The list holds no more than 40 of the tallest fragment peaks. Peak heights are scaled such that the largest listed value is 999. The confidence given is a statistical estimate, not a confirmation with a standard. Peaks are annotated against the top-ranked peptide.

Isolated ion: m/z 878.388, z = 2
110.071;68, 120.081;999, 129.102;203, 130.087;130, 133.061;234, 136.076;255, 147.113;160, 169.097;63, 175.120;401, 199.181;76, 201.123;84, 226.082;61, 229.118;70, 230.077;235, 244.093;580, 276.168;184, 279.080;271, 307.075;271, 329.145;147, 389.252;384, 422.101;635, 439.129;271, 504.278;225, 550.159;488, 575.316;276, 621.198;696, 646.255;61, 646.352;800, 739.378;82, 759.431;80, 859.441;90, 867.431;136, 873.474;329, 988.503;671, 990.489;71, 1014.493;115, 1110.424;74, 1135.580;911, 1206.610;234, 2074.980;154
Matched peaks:
175.120 y1
276.168 y2
389.252 y3
504.278 y4
575.316 y5
646.352 y6
759.431 y7
873.474 y8
988.503 y9
1135.580 y10
1206.610 y11
307.075 b2
422.101 b3
550.159 b4
621.198 b5
1110.424 b9
279.080 a2
201.123 internal-DI-CO
229.118 internal-DI
230.077 internal-DN
244.093 internal-DQ
120.081 Imm-F
136.076 Imm-Y
Peptide call: C[Pyro-carbamidomethyl]YDQAFDNIAADITR, probability 0.75
Observed mass: 1754.761 Da

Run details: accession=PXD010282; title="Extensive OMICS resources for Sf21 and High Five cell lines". The study covers Spodoptera frugiperda and Trichoplusia ni. Recorded for this sample: strain: Sf21; material: cells; extract: tryptic peptides, high pH reversed-phase prefractionated; method: MaxQuant Andromeda peak list, HCD FTMS. enzyme=trypsin. Where isotope peaks gave a fragment's charge, it was converted to its singly charged m/z.